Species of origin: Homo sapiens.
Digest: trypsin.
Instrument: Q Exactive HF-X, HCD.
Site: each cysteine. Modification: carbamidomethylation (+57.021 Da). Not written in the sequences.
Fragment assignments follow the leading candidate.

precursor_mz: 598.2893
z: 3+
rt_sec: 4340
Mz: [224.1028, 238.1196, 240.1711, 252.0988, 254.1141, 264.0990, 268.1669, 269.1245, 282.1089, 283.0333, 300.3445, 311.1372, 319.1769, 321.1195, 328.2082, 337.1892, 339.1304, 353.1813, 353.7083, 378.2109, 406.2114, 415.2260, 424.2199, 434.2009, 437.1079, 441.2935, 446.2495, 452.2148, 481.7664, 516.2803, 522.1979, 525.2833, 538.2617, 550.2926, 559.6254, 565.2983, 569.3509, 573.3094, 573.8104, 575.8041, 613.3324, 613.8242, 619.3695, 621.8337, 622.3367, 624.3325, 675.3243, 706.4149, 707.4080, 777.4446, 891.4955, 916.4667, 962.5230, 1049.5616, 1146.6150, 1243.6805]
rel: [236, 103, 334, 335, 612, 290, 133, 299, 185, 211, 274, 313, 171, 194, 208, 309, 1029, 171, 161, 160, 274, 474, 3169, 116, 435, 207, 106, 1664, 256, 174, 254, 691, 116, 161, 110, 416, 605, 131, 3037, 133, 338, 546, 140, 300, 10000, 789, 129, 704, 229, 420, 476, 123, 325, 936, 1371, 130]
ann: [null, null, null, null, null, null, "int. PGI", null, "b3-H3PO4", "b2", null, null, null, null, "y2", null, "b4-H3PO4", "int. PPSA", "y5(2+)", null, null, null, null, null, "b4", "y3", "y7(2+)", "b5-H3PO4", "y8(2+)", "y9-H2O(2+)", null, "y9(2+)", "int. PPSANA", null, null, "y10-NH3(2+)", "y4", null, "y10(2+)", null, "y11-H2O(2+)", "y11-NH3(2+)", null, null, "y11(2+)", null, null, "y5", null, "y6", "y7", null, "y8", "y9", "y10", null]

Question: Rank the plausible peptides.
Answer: DS[Phospho]PGIPPSANAHQLFR[Label:13C(6)]
Confidence in the match: 99%
Next best: n/a

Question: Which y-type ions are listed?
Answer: y2, y3, y4, y5, y6, y7, y8, y9, y10 and y11.

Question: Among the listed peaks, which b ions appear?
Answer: b2 and b4.